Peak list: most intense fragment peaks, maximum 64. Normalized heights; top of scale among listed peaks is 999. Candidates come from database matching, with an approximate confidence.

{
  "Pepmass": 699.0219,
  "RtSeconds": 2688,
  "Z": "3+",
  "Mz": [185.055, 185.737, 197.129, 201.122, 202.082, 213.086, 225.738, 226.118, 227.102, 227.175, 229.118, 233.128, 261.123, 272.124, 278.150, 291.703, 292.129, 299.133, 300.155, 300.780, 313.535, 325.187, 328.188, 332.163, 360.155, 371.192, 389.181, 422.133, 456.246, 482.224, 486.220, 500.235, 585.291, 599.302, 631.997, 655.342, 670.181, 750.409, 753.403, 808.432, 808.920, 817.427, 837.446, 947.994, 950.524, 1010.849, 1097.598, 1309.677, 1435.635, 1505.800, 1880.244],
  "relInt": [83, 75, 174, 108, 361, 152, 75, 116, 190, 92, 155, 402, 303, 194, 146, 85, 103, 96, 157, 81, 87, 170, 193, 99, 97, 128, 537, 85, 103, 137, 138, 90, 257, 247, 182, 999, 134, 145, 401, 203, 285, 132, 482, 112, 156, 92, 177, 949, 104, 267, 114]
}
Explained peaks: y6 (750.409); y7 +S (837.446); y8 +L (950.524); y9 +F (1097.598); y11 +PD (1309.677); y11^2+ (655.342); y13 +PV (1505.800); y13^2+ (753.403); y14^2+ +Q (817.427); y16^3+ +PY (631.997); b2 +SN (202.082); b3 +P (299.133); y14-H2O^2+ (808.432); y14-NH3^2+ (808.920); b2-NH3 (185.055); int. PV (197.129); int. LS (201.122); int. PD (213.086); int. QP (226.118); int. PY-CO (233.128); int. PY (261.123); int. YQ (292.129); int. QPV (325.187); int. PDF (360.155); int. PYQ (389.181)
Candidates, best first:
1) SNPYQPVPDFLSNVDKFK - 99%
Molecular formula: C97H143N23O29 | Intensity explained: 68% | Protein match: homocitrate synthase (CTHT_0044760, G0S969) | Residues: 23-40 | Species: Chaetomium thermophilum | Order not shown by the fragments: S1-N2, P6-V7, P8-D9, N13-K18

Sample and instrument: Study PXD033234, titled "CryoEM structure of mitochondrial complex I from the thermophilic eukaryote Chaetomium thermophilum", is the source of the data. The sample was sourced from Thermochaetoides thermophila. Sample details: material: purified mitochondrial complex I. Proteolysis was carried out with trypsin. Mass spectrometer Orbitrap Fusion Lumos, fragmentation HCD.